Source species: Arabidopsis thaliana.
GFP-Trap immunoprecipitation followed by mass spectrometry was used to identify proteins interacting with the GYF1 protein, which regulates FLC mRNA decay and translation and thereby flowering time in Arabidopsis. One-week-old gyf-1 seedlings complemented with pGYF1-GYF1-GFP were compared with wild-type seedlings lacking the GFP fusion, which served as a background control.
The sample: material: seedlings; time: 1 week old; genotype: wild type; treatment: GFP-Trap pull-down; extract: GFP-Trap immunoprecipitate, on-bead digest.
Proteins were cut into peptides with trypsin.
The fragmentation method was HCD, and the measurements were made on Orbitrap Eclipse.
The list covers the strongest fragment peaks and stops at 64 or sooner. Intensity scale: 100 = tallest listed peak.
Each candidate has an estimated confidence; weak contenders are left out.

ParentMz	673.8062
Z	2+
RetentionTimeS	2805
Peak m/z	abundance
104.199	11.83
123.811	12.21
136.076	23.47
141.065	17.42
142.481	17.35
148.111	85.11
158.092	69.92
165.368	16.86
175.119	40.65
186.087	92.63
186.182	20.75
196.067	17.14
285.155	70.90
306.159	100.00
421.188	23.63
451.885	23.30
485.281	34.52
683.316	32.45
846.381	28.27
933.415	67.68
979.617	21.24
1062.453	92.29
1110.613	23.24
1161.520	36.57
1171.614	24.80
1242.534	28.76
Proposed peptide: NAVESYVYDMR - 99%
Monoisotopic mass: 1345.5973 Da
Error: +0.4 ppm
Matched intensity: 66%
Cleavages seen: 8 of 10
Interpreted peaks: immonium Y = 136.076 | a2 = 158.092 | y1 = 175.119 | b2 = 186.087 | b3 = 285.155 | y2 = 306.159 | y3 = 421.188 | y5 = 683.316 | y6 = 846.381 | y7 = 933.415 | y8 = 1062.453 | y9 = 1161.520